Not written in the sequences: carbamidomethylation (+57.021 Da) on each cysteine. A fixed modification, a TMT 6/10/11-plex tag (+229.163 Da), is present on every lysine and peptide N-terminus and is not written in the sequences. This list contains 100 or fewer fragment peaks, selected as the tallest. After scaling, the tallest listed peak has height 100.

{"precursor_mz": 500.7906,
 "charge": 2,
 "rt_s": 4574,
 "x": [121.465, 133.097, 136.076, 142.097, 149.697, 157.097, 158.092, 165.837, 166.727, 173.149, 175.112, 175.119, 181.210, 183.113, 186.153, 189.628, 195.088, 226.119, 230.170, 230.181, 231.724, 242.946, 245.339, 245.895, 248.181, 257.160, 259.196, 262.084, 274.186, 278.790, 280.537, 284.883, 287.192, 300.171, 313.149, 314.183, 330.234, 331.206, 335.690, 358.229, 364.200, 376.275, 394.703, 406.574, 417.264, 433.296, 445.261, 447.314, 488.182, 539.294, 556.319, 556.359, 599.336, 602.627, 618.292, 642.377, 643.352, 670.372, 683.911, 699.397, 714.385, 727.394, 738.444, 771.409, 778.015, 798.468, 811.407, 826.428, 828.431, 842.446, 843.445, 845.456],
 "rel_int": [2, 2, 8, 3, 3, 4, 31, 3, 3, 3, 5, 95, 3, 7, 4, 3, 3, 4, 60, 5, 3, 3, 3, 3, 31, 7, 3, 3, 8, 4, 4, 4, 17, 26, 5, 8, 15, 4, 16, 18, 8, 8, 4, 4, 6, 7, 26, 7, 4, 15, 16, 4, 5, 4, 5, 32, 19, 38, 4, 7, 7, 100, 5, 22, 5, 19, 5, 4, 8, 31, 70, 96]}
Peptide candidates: {"GASGPAGVR": 0.98}
Formula: C39[13C]4H74N13[15N]O13 | Theoretical neutral mass: 999.5664 Da | Intensity explained: 53% | Source protein: Collagen alpha-2(I) chain (COL1A2, P08123) | Precursor neutral mass: 999.567 Da | Residues the ladder does not order: G4-P5
Explained peaks: 727.394 b7, 175.119 y1, 230.170 tag ion, 670.372 b6, 642.377 a6, 158.092 y1-NH3, 445.261 b3, 643.352 y7, 358.229 b2, 287.192 b1, 556.319 y6, 330.234 a2, 539.294 y6-NH3, 314.183 y3-NH3, 274.186 y2, 714.385 y8, 699.397 a7, 257.160 y2-NH3, 417.264 a3, 599.336 b5, 313.149 int(ASGP), 331.206 y3, 226.119 int(GPA), 157.097 int(GV), 259.196 a1

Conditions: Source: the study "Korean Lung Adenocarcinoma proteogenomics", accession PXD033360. The sample analysed here came from Homo sapiens. Enzyme: trypsin. Spectra were recorded on Q Exactive using HCD fragmentation.